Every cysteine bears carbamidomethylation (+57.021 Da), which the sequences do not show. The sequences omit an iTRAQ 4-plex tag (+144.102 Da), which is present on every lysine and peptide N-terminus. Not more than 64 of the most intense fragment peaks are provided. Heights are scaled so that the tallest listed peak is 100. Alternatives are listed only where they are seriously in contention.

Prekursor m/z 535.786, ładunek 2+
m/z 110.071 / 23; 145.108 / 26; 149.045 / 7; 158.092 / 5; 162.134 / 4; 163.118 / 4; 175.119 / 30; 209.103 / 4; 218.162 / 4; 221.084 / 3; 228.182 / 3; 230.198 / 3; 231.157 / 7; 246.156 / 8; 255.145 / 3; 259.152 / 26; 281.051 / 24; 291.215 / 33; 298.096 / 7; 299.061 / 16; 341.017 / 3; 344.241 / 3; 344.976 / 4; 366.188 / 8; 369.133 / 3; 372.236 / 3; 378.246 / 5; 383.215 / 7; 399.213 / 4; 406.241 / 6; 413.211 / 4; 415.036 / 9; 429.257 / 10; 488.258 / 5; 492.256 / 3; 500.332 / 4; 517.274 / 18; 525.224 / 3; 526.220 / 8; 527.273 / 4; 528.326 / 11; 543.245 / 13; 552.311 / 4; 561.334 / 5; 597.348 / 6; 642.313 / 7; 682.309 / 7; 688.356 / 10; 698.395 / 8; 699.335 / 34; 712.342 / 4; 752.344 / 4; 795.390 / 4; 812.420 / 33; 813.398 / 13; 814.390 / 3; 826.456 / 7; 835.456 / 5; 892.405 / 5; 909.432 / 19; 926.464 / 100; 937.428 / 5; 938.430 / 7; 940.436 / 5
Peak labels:
immonium H 110.071
cleaved tag 145.108
y1-NH3 158.092
y1 175.119
a1 231.157
y2 246.156
b1 259.152
a2 344.241
y3-NH3 366.188
int. CHA 369.133
b2 372.236
y3 383.215
b6 2+ 413.211
b3 429.257
a4 500.332
y4-NH3 526.220
parent-NH3 2+ 527.273
b4 528.326
y4 543.245
y5 642.313
y6-NH3 682.309
b5 688.356
y6 699.335
y7-NH3 795.390
y7 812.420
Best hit: NLGVCHAR (secure)
Elemental formula: C41[13C]3H75N16[15N]O12S
Organism: Mus musculus
Precursor neutral mass: 1069.557 Da
Order taken from the database: none

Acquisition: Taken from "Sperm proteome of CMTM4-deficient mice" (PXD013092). The sample comes from Mus musculus. The sample: material: sperm; itraq mix: Cmtm4 knockout and wild type. The proteins had been digested by trypsin. Measured on Q Exactive.